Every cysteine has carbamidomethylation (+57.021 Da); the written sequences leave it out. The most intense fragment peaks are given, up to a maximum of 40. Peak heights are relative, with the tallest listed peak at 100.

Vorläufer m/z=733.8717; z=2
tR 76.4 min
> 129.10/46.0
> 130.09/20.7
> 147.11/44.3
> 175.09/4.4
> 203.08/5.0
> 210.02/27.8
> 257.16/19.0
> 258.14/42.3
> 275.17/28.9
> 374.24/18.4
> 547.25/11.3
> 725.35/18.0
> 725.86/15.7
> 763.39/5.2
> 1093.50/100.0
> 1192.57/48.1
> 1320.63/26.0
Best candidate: YRVWSASQDVQK - 0.90
Elemental formula: C65H99N19O20
Calculated monoisotopic mass: 1465.7314 Da
Bond coverage: 4 of 11
Protein match: Ecotin (eco, Q88IC7)
Position in protein: 144-155
Organism: Pseudomonas putida
Neutral mass: 1465.729 Da
Annotated peaks:
ion	m/z
y1	147.11
y2	275.17
y3	374.24
b6	763.39
b9	1093.50
b9++	547.25
b10	1192.57
b11	1320.63
y1-H2O	129.10
y1-NH3	130.09
y2-H2O	257.16
y2-NH3	258.14
precursor-NH3++	725.35

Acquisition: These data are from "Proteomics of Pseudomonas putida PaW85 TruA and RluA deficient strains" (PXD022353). Species of origin: Pseudomonas putida KT2440. Sample conditions: strain: PaW85 (KT2440 isogenic); material: whole cells; genotype: wild type; medium: M9 glucose + casamino acids; time: mid-log phase. Digestion: trypsin. Measurements were performed with LTQ Orbitrap XL as the instrument.